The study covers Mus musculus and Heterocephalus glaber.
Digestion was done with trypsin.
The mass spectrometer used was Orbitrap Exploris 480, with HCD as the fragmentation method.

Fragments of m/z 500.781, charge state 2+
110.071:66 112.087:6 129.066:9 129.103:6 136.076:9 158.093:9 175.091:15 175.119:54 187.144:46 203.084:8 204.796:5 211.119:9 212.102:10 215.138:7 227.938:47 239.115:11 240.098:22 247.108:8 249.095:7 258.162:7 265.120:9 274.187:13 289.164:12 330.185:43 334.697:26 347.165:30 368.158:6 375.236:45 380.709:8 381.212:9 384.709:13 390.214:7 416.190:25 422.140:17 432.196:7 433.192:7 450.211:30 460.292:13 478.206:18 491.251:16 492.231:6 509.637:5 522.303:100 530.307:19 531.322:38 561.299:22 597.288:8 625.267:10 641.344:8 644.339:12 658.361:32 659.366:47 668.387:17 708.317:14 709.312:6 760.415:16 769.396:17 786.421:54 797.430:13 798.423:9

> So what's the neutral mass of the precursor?
999.547 Da [(m/z − 1.00728) × 2].

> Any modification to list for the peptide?
No, none to report.

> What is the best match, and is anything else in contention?
* TLQQQINR: 0.95

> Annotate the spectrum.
{"immonium R-NH3": 112.087, "y1-NH3": 158.093, "y1": 175.119, "a2": 187.144, "b2": 215.138, "y2": 289.164, "y4": 530.307, "y5-NH3": 641.344, "y5": 658.361, "y6-NH3": 769.396, "y6": 786.421}

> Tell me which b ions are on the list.
b2.